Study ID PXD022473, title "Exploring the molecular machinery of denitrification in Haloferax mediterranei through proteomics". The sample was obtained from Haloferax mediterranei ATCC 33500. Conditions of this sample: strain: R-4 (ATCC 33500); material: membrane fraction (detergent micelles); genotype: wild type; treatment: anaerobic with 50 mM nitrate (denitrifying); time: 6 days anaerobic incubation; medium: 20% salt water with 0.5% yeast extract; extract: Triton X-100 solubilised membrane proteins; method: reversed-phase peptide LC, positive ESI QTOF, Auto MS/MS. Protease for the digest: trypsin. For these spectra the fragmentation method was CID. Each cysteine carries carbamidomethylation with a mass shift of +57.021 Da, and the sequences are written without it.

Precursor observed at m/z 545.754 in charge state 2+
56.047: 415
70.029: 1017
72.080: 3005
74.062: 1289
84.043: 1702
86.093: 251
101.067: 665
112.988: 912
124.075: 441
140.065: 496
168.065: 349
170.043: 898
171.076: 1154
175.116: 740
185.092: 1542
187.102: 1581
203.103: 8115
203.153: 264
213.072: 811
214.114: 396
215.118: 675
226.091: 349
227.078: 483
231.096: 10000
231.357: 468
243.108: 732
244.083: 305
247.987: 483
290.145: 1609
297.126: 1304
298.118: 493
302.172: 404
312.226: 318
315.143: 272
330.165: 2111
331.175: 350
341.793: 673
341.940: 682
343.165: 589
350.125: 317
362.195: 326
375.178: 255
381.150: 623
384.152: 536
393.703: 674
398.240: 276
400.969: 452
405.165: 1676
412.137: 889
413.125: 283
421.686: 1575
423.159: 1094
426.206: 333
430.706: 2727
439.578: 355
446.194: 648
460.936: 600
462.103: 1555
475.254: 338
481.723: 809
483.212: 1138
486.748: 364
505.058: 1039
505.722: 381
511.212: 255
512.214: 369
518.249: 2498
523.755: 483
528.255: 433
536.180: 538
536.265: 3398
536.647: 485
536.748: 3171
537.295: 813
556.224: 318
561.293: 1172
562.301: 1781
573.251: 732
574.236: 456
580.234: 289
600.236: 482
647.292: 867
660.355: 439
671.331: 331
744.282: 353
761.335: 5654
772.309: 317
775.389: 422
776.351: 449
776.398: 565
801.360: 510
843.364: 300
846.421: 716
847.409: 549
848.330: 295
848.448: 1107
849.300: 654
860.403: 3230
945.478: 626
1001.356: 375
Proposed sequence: TEVNELDDR (99%)
PTMs: none | Share of listed intensity explained: 49% | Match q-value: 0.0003 | Measured neutral mass: 1089.493 Da | Residues the ladder does not order: T1-E2
Peak annotations: 175.116 -> y1, 290.145 -> y2, 405.165 -> y3, 518.249 -> y4, 647.292 -> y5, 761.335 -> y6, 860.403 -> y7, 430.706 -> y7++, 231.096 -> b2, 330.165 -> b3, 573.251 -> b5, 801.360 -> b7, 315.143 -> y5-H2O++, 843.364 -> y7-NH3, 426.206 -> b4-H2O, 556.224 -> b5-NH3, 203.103 -> a2, 302.172 -> a3, 536.748 -> parent-H2O++, 72.080 -> immonium V, 84.043 -> immonium E-H2O